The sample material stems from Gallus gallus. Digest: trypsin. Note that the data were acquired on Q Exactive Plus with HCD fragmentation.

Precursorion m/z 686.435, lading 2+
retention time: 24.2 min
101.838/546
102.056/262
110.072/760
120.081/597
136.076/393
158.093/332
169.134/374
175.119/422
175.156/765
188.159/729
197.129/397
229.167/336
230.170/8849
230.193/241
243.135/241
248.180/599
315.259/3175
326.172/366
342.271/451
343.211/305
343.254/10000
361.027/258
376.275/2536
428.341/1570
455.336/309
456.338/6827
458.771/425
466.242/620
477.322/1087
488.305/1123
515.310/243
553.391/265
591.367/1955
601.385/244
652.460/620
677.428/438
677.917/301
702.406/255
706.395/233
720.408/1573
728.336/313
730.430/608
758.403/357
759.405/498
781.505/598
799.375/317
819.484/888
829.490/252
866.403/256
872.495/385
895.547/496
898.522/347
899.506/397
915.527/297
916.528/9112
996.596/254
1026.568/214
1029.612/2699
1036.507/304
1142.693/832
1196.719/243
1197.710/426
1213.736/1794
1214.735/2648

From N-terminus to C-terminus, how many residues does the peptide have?
Length: 8 residues.

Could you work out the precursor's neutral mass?
Result 1370.855 Da; calc: (m/z − 1.00728) × 2.

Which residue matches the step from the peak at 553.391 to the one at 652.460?
The spacing comes out at 99.069. That corresponds to valine (V), residue mass 99.068.

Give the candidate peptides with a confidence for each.
[+229.1629]-LLPVENTK[+229.1629]
Confidence in the match: firm, 99%

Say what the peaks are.
376.275 is y1, 477.322 is y2, 591.367 is y3, 720.408 is y4, 819.484 is y5, 916.528 is y6, 458.771 is y6(2+), 1029.612 is y7, 515.310 is y7(2+), 343.254 is b1, 456.338 is b2, 553.391 is b3, 652.460 is b4, 781.505 is b5, 895.547 is b6, 996.596 is b7, 702.406 is y4-18, 898.522 is y6-18, 899.506 is y6-17, 315.259 is a1, 428.341 is a2, 677.428 is precursor-18(2+), 677.917 is precursor-17(2+), 169.134 is internal-PV-28, 197.129 is internal-PV, 326.172 is internal-PVE, 102.056 is immonium E, 230.170 is tag ion